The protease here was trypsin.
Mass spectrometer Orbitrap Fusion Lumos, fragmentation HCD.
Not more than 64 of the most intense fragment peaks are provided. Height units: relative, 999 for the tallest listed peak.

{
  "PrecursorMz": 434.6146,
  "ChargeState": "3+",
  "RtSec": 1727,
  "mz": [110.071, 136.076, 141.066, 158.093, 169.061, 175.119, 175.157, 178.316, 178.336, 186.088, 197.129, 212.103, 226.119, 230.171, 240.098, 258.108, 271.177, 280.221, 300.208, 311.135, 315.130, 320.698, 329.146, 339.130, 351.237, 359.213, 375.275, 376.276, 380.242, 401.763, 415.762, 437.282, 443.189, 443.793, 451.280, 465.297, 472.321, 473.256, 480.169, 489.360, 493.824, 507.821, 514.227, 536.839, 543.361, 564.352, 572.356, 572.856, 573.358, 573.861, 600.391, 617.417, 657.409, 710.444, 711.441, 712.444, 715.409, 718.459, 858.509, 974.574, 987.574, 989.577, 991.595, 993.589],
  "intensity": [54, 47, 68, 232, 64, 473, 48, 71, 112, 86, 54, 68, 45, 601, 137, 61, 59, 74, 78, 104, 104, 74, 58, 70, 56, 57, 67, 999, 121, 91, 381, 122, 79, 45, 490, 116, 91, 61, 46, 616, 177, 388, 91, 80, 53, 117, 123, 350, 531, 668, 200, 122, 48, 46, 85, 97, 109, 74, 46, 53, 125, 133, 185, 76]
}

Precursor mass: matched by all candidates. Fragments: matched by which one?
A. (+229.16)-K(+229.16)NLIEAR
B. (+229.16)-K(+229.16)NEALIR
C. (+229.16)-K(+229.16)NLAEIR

It's B: (+229.16)-K(+229.16)NEALIR. Matched ions (b and y): 4 for A, 8 for B and 5 for C.

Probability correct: 0.95
Assigned peaks: 158.093 [y1-NH3], 175.119 [y1], 230.171 [tag ion], 271.177 [y2-NH3], 315.130 [internal-NEA], 351.237 [b2^2], 415.762 [b3^2], 451.280 [b4^2], 472.321 [y4], 507.821 [b5^2], 564.352 [b6^2], 715.409 [y6]